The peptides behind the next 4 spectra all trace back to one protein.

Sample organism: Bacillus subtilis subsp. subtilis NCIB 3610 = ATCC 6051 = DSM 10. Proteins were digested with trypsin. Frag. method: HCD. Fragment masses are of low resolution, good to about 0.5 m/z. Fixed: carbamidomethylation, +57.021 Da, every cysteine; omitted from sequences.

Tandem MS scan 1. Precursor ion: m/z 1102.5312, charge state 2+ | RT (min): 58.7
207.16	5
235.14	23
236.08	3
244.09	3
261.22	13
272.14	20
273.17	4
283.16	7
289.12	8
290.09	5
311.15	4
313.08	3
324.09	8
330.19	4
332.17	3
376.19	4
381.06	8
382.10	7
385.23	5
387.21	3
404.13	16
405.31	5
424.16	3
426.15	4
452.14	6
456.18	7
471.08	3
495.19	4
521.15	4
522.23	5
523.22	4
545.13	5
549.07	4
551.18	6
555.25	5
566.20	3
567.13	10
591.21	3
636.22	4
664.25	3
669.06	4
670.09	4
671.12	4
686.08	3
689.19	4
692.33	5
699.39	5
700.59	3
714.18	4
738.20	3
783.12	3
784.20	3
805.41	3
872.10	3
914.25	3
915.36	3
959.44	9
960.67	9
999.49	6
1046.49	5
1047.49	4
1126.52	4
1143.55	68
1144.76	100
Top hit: YCGADFSLFPSPYGSVALPR
Chance of being right: 0.99
Lower-ranked matches: none
Fragment matches: 272.14 y2, 324.09 b2, 381.06 b3, 385.23 y3, 424.16 a4, 452.14 b4, 456.18 y4, 549.07 b5-H2O, 555.25 y5, 567.13 b5, 699.39 y7, 714.18 b6, 783.12 b7-H2O, 914.25 b8, 959.44 y9, 1046.49 y10, 1126.52 y11-NH3, 1143.55 y11

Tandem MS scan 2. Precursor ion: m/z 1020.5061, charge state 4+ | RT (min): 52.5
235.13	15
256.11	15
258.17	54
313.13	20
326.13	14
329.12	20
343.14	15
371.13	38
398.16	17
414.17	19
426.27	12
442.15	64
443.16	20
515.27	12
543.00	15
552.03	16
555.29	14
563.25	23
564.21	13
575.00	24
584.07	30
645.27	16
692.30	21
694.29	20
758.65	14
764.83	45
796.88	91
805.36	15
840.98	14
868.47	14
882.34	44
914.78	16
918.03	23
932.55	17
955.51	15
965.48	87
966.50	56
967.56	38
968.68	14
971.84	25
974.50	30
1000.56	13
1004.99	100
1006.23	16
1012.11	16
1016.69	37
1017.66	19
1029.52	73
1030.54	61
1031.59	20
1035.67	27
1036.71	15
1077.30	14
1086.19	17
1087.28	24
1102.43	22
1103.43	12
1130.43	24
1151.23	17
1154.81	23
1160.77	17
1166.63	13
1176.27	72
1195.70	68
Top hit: ADALAIHEECVREDAFNQTFAVPSAGIHPGMVPLLM(+15.99)R
Chance of being right: 0.90
Lower-ranked matches: ADALAIHEECVREDAFNQTFAVPSAGIHPGM(+15.99)VPLLMR 0.10
Too few site-determining ions to place the modification firmly.
Fragment matches under the best match: 258.17 b3, 371.13 b4, 414.17 a5, 442.15 b5, 443.16 b5 M+1, 515.27 y9++, 555.29 b6, 584.07 y10++, 645.27 y5, 692.30 b7, 805.36 b14++, 840.98 b15++, 932.55 y8, 955.51 y18++, 1029.52 y9, 1030.54 y9 M+1, 1035.67 b18++, 1086.19 b19++, 1166.63 y10

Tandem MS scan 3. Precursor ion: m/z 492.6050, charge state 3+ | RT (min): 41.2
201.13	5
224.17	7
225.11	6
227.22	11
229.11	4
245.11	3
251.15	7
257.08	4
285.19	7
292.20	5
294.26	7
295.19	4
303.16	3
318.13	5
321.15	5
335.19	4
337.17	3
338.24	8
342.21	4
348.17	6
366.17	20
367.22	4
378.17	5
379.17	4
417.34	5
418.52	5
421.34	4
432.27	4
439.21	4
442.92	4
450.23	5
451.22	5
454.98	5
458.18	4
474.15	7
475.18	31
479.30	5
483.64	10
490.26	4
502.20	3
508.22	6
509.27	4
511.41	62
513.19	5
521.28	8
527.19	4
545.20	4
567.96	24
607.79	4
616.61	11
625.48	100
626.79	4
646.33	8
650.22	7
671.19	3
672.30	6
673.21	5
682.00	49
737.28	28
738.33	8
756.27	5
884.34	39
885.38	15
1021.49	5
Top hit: LIDLHFSEAFKR
Chance of being right: 0.99
Lower-ranked matches: none
Fragment matches: 227.22 b2, 303.16 y2, 342.21 b3, 450.23 y3, 511.41 y8++, 521.28 y4, 567.96 y9++, 616.61 y10-H2O++ or y10-NH3++, 625.48 y10++, 650.22 y5, 682.00 y11++, 737.28 y6, 738.33 y6 M+1, 884.34 y7, 885.38 y7 M+1, 1021.49 y8

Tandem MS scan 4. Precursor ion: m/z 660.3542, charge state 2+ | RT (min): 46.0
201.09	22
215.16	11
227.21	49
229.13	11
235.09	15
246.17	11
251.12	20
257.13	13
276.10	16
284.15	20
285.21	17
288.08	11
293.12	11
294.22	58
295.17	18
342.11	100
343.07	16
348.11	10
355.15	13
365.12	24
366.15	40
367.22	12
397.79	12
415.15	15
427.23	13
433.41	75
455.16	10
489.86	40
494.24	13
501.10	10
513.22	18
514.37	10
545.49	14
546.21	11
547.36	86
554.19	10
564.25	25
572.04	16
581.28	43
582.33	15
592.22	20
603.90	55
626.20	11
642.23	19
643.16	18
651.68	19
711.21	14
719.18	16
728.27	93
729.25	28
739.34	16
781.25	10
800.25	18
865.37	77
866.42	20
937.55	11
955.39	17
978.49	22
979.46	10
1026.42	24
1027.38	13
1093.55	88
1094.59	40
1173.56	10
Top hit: LIDLHFSEAFK
Chance of being right: 0.99
Lower-ranked matches: none
Fragment matches: 227.21 b2, 276.10 y2-H2O, 294.22 y2, 342.11 b3, 348.11 y3-NH3, 365.12 y3, 427.23 a4, 433.41 y7++, 455.16 b4, 489.86 y8++, 494.24 y4, 547.36 y9++, 564.25 y5-NH3, 581.28 y5, 582.33 y5 M+1, 592.22 b5, 603.90 y10++, 728.27 y6, 729.25 y6 M+1, 739.34 b6, 865.37 y7, 866.42 y7 M+1, 955.39 b8, 978.49 y8, 979.46 y8 M+1, 1026.42 b9, 1027.38 b9 M+1, 1093.55 y9, 1094.59 y9 M+1, 1173.56 b10

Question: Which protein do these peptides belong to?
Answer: 2,3-diketo-5-methylthiopentyl-1-phosphate enolase (mtnW, O31666).

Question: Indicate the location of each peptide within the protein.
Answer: LIDLHFSEAFK (101-111), LIDLHFSEAFKR (101-112), YCGADFSLFPSPYGSVALPR (285-304), ADALAIHEECVREDAFNQTFAVPSAGIHPGMVPLLMR (305-341).

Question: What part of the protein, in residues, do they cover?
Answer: In residues: 69 of 405, or 17%.